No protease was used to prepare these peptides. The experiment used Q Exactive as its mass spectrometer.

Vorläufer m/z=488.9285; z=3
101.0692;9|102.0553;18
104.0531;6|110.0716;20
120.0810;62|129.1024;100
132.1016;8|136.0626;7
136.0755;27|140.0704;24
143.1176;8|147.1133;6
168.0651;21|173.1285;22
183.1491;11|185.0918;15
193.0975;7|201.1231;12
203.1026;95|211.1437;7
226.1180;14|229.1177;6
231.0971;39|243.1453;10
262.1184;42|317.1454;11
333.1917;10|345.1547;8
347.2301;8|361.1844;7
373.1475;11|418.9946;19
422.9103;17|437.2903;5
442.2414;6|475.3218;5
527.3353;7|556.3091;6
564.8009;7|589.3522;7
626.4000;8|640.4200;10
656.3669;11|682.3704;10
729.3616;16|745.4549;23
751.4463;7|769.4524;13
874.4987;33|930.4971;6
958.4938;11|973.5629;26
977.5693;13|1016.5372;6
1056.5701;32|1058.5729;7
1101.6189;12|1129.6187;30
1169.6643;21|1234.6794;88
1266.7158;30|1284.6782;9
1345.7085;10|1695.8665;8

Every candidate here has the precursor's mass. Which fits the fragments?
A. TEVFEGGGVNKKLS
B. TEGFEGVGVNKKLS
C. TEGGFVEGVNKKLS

TEGGFVEGVNKKLS, labeled C. The number of matched b and y ions is 6 for A, 6 for B and 8 for C.

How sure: very strong, 99%
Annotation: [(347.2301, "y3"), (475.3218, "y4"), (745.4549, "y7"), (874.4987, "y8"), (973.5629, "y9"), (1234.6794, "y12"), (682.3704, "y13^2"), (231.0971, "b2"), (201.1231, "y2-18"), (1345.7085, "y13-18"), (203.1026, "a2"), (262.1184, "internal GGF"), (361.1844, "internal GGFV"), (102.0553, "E immonium"), (120.0810, "F immonium")]